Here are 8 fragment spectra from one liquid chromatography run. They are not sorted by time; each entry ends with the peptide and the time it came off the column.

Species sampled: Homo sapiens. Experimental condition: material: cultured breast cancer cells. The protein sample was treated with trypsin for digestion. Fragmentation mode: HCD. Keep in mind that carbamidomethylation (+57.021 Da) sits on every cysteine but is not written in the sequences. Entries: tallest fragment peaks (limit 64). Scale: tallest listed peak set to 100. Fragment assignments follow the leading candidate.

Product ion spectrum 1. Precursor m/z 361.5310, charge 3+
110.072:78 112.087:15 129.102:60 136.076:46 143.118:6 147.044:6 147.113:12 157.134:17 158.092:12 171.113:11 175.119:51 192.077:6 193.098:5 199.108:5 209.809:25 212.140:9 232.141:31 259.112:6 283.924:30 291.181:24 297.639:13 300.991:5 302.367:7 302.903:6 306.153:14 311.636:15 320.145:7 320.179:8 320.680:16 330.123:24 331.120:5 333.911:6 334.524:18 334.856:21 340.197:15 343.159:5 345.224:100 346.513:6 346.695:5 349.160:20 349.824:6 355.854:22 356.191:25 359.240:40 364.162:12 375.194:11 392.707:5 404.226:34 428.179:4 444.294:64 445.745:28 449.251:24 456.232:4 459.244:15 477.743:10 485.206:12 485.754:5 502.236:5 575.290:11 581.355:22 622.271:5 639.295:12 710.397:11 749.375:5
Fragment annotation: 345.224 [y(3)]; 110.072 [imm(H)]; 444.294 [y(4)]; 175.119 [y(1)]; 404.226 [y(7)++]; 232.141 [y(2)]; 445.745 [y(8)-CH4SO++]; 356.191 [p-NH3+++ isotope]; 291.181 [y(5)++]; 581.355 [y(5)]; 355.854 [p-NH3+++]; 112.087 [imm(R-NH3)]; 311.636 [b(5)-NH3++]; 340.197 [p-CH4SO+++]; 485.206 [b(4)-NH3]; 364.162 [int PEH]; 639.295 [b(5)]; 158.092 [y(1)-NH3]; 710.397 [y(6)]; 171.113 [int LG]; 477.743 [y(8)++]; 212.140 [b(2)-CH4SO]; 320.145 [b(5)++]; 259.112 [b(2)-NH3]; 143.118 [int LG-CO]; 622.271 [b(5)-NH3]; 502.236 [b(4)]; 346.695 [y(6)-H2O++]
Suggested sequence: KM[Oxidation]PEHVLGR (confidence 99%)
Recorded at 21.5 min

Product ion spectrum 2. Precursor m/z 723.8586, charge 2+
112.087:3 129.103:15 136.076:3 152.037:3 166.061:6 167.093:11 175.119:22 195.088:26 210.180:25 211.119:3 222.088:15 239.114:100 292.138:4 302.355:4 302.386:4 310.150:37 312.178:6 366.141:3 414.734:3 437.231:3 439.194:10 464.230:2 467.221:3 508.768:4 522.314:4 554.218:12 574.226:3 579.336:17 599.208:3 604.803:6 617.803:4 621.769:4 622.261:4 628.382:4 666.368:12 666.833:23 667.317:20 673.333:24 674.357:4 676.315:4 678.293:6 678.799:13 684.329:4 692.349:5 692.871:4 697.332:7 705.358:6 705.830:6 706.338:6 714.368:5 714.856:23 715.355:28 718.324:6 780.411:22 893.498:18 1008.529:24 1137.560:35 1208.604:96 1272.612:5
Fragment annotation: 239.114 [b(2)]; 1208.604 [y(11)]; 310.150 [b(3)]; 1137.560 [y(10)]; 715.355 [p-NH3++]; 673.333 [y(12)++]; 1008.529 [y(9)]; 714.856 [p-H2O++]; 175.119 [y(1)]; 780.411 [y(7)]; 893.498 [y(8)]; 579.336 [y(5)]; 666.368 [y(6)]; 554.218 [b(5)]; 439.194 [b(4)]; 312.178 [y(2)]; 604.803 [y(11)++]; 1272.612 [b(12)]; 522.314 [y(4)]; 292.138 [b(3)-H2O]; 112.087 [imm(R-NH3)]; 211.119 [a(2)]
Suggested sequence: THAEDLNSGPLHR (confidence 99%)
Recorded at 33.2 min

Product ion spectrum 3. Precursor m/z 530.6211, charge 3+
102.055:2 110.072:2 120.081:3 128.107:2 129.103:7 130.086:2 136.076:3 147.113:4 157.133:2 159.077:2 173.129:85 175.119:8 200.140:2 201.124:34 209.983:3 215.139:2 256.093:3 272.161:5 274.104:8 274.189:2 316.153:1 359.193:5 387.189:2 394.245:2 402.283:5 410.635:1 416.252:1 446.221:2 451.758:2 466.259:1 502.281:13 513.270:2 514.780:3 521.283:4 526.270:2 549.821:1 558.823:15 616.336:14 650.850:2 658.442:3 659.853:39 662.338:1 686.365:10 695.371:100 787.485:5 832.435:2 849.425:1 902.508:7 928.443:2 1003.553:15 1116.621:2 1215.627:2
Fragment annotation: 695.371 [y(12)++]; 173.129 [a(2)]; 659.853 [y(11)++]; 201.124 [b(2)]; 1003.553 [y(8)]; 558.823 [y(9)++]; 616.336 [y(10)++]; 502.281 [y(8)++]; 686.365 [y(12)-H2O++]; 175.119 [y(1)]; 274.104 [int ASD]; 902.508 [y(7)]; 272.161 [b(3)]; 787.485 [y(6)]; 402.283 [y(3)]; 359.193 [b(4)]; 256.093 [int ASD-H2O]; 658.442 [y(5)]; 650.850 [y(11)-H2O++]; 274.189 [y(2)]; 159.077 [int AS]; 215.139 [int IT]; 102.055 [imm(E)]; 451.758 [y(7)++]; 387.189 [int LASD]; 394.245 [y(6)++]; 549.821 [y(9)-H2O++]; 316.153 [int SDI]
Suggested sequence: SLASDITDEQKKVR (confidence 99%)
Recorded at 53.3 min

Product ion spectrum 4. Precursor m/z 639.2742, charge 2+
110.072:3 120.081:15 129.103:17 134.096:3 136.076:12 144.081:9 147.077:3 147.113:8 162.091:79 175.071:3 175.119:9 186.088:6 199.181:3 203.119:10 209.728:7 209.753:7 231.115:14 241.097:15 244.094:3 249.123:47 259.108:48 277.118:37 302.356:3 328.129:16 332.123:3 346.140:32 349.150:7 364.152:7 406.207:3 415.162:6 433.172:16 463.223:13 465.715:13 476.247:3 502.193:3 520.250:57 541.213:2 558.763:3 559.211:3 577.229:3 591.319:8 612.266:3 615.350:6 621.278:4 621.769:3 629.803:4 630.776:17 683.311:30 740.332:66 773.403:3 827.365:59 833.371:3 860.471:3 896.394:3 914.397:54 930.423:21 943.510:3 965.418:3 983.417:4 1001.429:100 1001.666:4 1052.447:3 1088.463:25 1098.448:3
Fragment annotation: 1001.429 [y(11)]; 162.091 [a(1)]; 740.332 [y(8)]; 827.365 [y(9)]; 520.250 [y(6)]; 914.397 [y(10)]; 259.108 [b(2)-H2O]; 249.123 [a(2)]; 277.118 [b(2)]; 346.140 [b(3)-H2O]; 683.311 [y(7)]; 1088.463 [y(12)]; 433.172 [b(4)-H2O]; 120.081 [imm(F)]; 463.223 [y(5)]; 136.076 [imm(Y)]; 175.119 [y(1)]; 364.152 [b(3)]; 983.417 [y(11)-H2O]; 406.207 [y(4)]; 175.071 [int SS]; 577.229 [b(6)-H2O]; 147.077 [int SS-CO]; 896.394 [y(10)-H2O]
Suggested sequence: [Acetyl]-FSSSSGYGGGSSR (confidence 99%)
Recorded at 40.8 min

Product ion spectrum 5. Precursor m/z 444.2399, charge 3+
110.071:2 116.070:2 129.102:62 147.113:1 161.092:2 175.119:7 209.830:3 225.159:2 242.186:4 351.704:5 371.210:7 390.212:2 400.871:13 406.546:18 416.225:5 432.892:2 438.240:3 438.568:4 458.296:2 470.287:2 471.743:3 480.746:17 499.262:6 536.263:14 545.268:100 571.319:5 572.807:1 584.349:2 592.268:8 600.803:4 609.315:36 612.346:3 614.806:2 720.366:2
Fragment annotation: 545.268 [y(9)++]; 609.315 [y(10)++]; 406.546 [y(10)+++]; 480.746 [y(8)++]; 536.263 [y(9)-H2O++]; 175.119 [y(1)]; 416.225 [y(7)++]; 351.704 [y(6)++]; 438.568 [p-NH3+++]; 600.803 [y(10)-NH3++]; 242.186 [b(2)]; 438.240 [p-H2O+++]; 471.743 [y(8)-H2O++]; 225.159 [b(2)-NH3]; 470.287 [y(4)-NH3]
Suggested sequence: LKEEENTVGRR (confidence 99%)
Likely also present: RVDQLKSDQSR (3+, m/z 444.57): 390.212 [y(3)]; 499.262 [b(4)]; 592.268 [y(5)]; 612.346 [b(5)]; 720.366 [y(6)]
Recorded at 18.8 min

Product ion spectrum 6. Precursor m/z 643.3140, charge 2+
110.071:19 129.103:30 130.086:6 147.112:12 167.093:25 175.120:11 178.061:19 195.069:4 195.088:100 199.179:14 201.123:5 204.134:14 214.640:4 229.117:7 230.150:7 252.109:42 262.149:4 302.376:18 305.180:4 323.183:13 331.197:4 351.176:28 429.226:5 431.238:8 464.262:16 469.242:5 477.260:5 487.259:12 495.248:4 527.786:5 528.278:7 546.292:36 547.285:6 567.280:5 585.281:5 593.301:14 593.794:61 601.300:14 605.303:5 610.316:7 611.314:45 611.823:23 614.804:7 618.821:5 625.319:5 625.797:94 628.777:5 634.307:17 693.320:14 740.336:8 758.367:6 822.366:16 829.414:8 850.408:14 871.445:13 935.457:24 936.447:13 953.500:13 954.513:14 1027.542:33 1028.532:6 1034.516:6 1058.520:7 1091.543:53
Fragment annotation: 195.088 [b(2)]; 1091.543 [y(11)]; 611.314 [p-CH4SO++]; 252.109 [b(3)]; 546.292 [y(6)]; 1027.542 [y(11)-CH4SO]; 129.103 [y(1)-H2O]; 351.176 [b(4)]; 167.093 [a(2)]; 935.457 [y(9)]; 110.071 [imm(H)]; 634.307 [p-H2O++]; 464.262 [b(5)]; 822.366 [y(8)]; 204.134 [y(2)]; 693.320 [y(7)]; 593.301 [b(6)]; 323.183 [a(4)]; 871.445 [y(9)-CH4SO]; 147.112 [y(1)]; 740.336 [b(7)]; 614.804 [y(12)++]; 528.278 [y(6)-H2O]; 758.367 [y(8)-CH4SO]; 1034.516 [y(10)]; 130.086 [y(1)-NH3]; 305.180 [y(3)]
Suggested sequence: GHGVLEM[Oxidation]PSGTGK (confidence 99%)
Recorded at 28.4 min

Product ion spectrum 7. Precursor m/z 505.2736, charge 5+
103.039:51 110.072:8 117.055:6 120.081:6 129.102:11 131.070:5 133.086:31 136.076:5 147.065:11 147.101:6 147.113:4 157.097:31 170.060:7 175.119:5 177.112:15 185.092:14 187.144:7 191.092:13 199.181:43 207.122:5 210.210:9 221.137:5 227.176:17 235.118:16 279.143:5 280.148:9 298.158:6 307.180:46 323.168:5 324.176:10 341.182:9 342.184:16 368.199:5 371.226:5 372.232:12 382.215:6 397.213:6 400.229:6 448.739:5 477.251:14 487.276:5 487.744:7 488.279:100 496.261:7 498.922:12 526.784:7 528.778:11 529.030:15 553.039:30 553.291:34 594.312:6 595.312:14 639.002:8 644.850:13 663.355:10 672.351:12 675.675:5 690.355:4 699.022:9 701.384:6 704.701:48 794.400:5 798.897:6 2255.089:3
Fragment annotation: 704.701 [y(20)+++]; 307.180 [y(6)++]; 199.181 [a(2)]; 227.176 [b(2)]; 477.251 [y(10)++]; 595.312 [y(12)++]; 644.850 [y(13)++]; 672.351 [y(19)+++]; 110.072 [imm(H)]; 526.784 [y(11)++]; 397.213 [y(12)+++]; 120.081 [imm(F)]; 701.384 [y(14)++]; 400.229 [y(4)]; 487.276 [int HLVH]; 448.739 [y(9)++]; 175.119 [y(1)]
Suggested sequence: LISPPTNFNHLVHVGPAN[Deamidated]GRPGAR (confidence 99%)
Recorded at 72.1 min

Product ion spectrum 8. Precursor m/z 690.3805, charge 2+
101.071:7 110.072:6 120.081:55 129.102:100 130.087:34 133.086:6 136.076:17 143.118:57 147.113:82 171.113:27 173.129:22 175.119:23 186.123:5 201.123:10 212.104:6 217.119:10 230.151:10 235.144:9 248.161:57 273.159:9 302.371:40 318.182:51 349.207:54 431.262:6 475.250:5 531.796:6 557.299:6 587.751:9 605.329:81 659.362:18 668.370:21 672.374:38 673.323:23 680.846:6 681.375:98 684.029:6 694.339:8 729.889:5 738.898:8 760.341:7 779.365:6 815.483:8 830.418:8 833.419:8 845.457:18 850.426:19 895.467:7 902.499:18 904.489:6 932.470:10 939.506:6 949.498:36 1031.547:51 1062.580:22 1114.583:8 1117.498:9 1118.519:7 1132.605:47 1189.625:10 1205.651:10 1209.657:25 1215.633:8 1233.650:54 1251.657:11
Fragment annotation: 129.102 [y(1)-H2O]; 681.375 [p-H2O++]; 147.113 [y(1)]; 605.329 [y(10)++]; 143.118 [a(2)]; 248.161 [y(2)]; 120.081 [imm(F)]; 1233.650 [b(11)]; 349.207 [y(3)]; 318.182 [b(3)]; 1031.547 [b(9)]; 1132.605 [b(10)]; 949.498 [y(8)]; 130.087 [y(1)-NH3]; 171.113 [b(2)]; 1209.657 [y(10)]; 1062.580 [y(9)]; 850.426 [y(7)]; 902.499 [b(8)]; 1205.651 [a(11)]; 230.151 [y(2)-H2O]; 932.470 [y(8)-NH3]; 1114.583 [b(10)-H2O]; 1215.633 [b(11)-H2O]; 694.339 [y(6)]; 815.483 [b(7)]; 431.262 [b(4)]; 531.796 [y(9)++]; 475.250 [y(8)++]
Suggested sequence: GIFLVRESETTK (confidence 99%)
Recorded at 60.2 min